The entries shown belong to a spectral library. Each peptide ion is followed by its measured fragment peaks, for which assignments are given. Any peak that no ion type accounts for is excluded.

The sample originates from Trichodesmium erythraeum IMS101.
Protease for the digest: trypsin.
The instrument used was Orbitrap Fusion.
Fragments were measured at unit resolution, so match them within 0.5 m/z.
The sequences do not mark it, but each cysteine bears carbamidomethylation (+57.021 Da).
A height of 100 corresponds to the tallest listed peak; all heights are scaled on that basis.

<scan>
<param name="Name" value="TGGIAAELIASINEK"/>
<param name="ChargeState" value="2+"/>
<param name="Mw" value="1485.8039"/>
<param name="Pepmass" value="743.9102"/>
<mass>159.13 216.14 276.18 301.21 329.21 372.25 373.17 382.19 390.24 400.20 443.28 453.24 471.29 503.26 572.30 582.35 590.33 591.28 600.31 661.34 662.34 713.34 774.40 775.41 887.49 888.49 1016.52 1017.53 1087.55 1088.56 1158.57 1159.56</mass>
<ab>23 99 13 88 27 23 25 25 78 22 17 25 13 38 12 21 95 24 17 100 28 13 75 30 55 20 52 24 57 34 72 39</ab>
<label>"b2" "b3" "y2" "a4" "b4" "a5" "y3-NH3" "b5-H2O" "y3" "b5" "a6" "b6-H2O" "b6" "y4" "y5-H2O or a7" "b7-H2O" "y5" "y5 iso1" "b7" "y6" "y6 iso1" "b8" "y7" "y7 iso1" "y8" "y8 iso1" "y9" "y9 iso1" "y10" "y10 iso1" "y11" "y11 iso1"</label>
</scan>
Certainty: near certain

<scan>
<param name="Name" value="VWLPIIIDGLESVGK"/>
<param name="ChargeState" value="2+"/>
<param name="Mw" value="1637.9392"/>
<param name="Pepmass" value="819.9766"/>
<mass>159.05 187.08 204.08 258.17 286.10 390.25 399.21 468.23 519.20 581.33 609.32 615.20 620.85 632.40 689.39 690.26 694.43 722.42 804.31 805.40 899.48 917.44 918.42 1030.56 1031.53 1143.61 1222.62 1240.63 1353.69</mass>
<ab>5 13 7 43 100 10 15 6 7 9 12 4 7 5 24 14 4 8 35 11 4 26 13 35 17 7 7 41 5</ab>
<label>"imm. W" "y2-NH3" "y2" "a2" "b2" "y4" "b3" "a4" "y5" "a5" "b5" "y6-NH3" "y12++" "y6" "y7" "y7 iso1" "a6" "b6" "y8" "y8 iso1" "y9-H2O" "y9" "y9 iso1" "y10" "y10 iso1" "y11" "y12-H2O" "y12" "y13"</label>
</scan>
Certainty: near certain

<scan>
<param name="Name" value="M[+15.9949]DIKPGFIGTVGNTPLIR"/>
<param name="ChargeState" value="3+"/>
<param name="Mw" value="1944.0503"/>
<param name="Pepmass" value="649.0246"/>
<mass>175.13 263.11 376.14 481.23 498.31 499.37 529.74 599.35 713.40 714.30 752.36 753.35 770.39 771.43 805.33 806.34 869.47 870.47 918.43 970.51 975.44 1009.51 1027.52 1028.57 1058.47 1076.50</mass>
<ab>9 13 13 6 27 9 5 12 24 8 9 11 100 36 15 5 18 8 5 9 5 7 17 10 7 4</ab>
<label>"y1" "b2" "b3" "y4-NH3" "y4" "y4 iso1" "b10-H2O++" "y5" "y6" "y6 iso1" "y7-H2O" "y7-NH3" "y7" "y7 iso1" "b7" "b7 iso1" "y8" "y8 iso1" "b8" "y9" "b9" "y10-H2O" "y10" "y10 iso1" "b10-H2O" "b10"</label>
</scan>
Certainty: near certain